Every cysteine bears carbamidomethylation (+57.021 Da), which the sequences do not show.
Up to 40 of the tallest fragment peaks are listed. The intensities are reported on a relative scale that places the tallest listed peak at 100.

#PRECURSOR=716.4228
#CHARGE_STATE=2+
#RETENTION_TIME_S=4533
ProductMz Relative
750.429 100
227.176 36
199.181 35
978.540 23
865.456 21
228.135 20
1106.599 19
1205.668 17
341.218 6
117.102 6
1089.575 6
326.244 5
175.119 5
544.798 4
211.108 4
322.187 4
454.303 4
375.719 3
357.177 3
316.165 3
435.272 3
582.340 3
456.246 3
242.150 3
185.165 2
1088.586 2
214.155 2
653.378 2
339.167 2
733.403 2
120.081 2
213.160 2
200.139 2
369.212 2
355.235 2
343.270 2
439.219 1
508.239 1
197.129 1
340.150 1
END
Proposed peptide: LIVQLDPAFIFR
Estimated probability: 99%
Molecular formula: C70H110N16O16
Calculated mass: 1430.8286 Da
Intensity explained: 94%
Bonds covered: 10 of 11
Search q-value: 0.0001
Measured neutral mass: 1430.831 Da
Order not fixed by the main ion series: none
Fragment annotation: 120.08 is F immonium, 175.12 is y1, 185.17 is int. IV-CO, 199.18 is a2, 200.14 is int. VQ-CO, 213.16 is int. IV, 214.16 is int. QL-CO, 227.18 is b2, 228.14 is int. VQ, 242.15 is int. QL, 316.17 is int. PAF, 322.19 is y2, 326.24 is b3, 341.22 is int. IVQ, 357.18 is int. QLD, 375.72 is y6(2+), 435.27 is y3, 454.30 is b4, 456.25 is int. VQLD, 544.80 is y9-H2O(2+), 582.34 is y4, 653.38 is y5, 733.40 is y6-NH3, 750.43 is y6, 865.46 is y7, 978.54 is y8, 1088.59 is y9-H2O, 1089.58 is y9-NH3, 1106.60 is y9, 1205.67 is y10

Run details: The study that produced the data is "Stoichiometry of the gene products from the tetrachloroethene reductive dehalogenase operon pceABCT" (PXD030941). Sample source (organism): Dehalobacter restrictus. The peptides result from digestion with trypsin. Acquisition details: instrument Orbitrap Exploris 480, fragmentation HCD.